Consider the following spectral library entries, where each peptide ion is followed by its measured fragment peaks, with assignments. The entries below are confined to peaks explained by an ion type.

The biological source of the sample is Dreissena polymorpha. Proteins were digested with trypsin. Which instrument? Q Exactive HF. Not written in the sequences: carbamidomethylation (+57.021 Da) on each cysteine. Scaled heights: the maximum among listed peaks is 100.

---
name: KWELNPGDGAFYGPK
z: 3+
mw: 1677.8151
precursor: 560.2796
mz_values: [120.081, 127.086, 129.102, 136.076, 147.113, 155.081, 159.091, 226.154, 244.165, 270.108, 298.154, 301.186, 315.178, 316.128, 444.222, 464.249, 504.740, 557.312, 611.319, 654.323, 671.351, 682.353, 739.375, 854.404, 893.416, 911.424, 1008.479]
intensity_values: [50, 24, 52, 29, 24, 25, 17, 14, 47, 52, 12, 100, 16, 14, 22, 57, 36, 32, 46, 74, 36, 17, 61, 67, 18, 65, 15]
ion: ["F immonium", "internal PG-CO", "y1-H2O", "Y immonium", "y1", "internal PG", "W immonium", "y2-H2O", "y2", "internal PGD", "b2-NH3", "y3", "b2", "internal WE", "b3", "y4", "y10(2+)", "b4", "y5", "b5-NH3", "b5", "y6", "y7", "y8", "y9-H2O", "y9", "y10"]
Probability: 0.99

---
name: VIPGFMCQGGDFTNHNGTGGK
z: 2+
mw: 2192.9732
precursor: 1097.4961
mz_values: [155.081, 185.165, 213.160, 261.155, 302.150, 362.205, 419.224, 433.190, 533.268, 593.221, 670.328, 721.278, 784.372, 885.414, 982.416, 982.908, 991.418, 1032.488, 1204.534, 1244.531, 1261.559, 1372.592, 1389.604, 1532.627, 1549.651, 1680.689, 1981.830]
intensity_values: [25, 29, 11, 14, 63, 11, 27, 19, 32, 13, 21, 14, 13, 14, 17, 44, 100, 26, 17, 13, 47, 21, 11, 15, 26, 10, 11]
ion: ["internal PG", "a2", "b2", "y3", "internal PGF", "y4", "y5", "internal PGFM", "y6", "internal PGFMC", "y7", "internal PGFMCQ", "y8", "y9", "y19-H2O(2+)", "y19-NH3(2+)", "y19(2+)", "y10", "y12", "y13-NH3", "y13", "y14-NH3", "y14", "y15-NH3", "y15", "y16", "y19"]
Probability: 0.99

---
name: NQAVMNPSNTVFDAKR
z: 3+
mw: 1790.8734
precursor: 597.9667
mz_values: [143.118, 171.113, 175.119, 201.123, 226.082, 243.109, 246.092, 297.119, 299.135, 314.147, 374.252, 489.279, 559.289, 567.798, 636.347, 690.341, 735.420, 836.465, 950.499, 1037.542, 1134.592, 1248.643]
intensity_values: [42, 28, 72, 19, 69, 98, 39, 19, 18, 66, 50, 22, 17, 60, 100, 21, 41, 44, 53, 32, 95, 17]
ion: ["internal AV-CO", "internal AV", "y1", "internal TV", "b2-NH3", "b2", "internal MN", "b3-NH3", "internal NPS", "b3", "y3", "y4", "y10-NH3(2+)", "y10(2+)", "y5", "y12(2+)", "y6", "y7", "y8", "y9", "y10", "y11"]
Probability: 0.99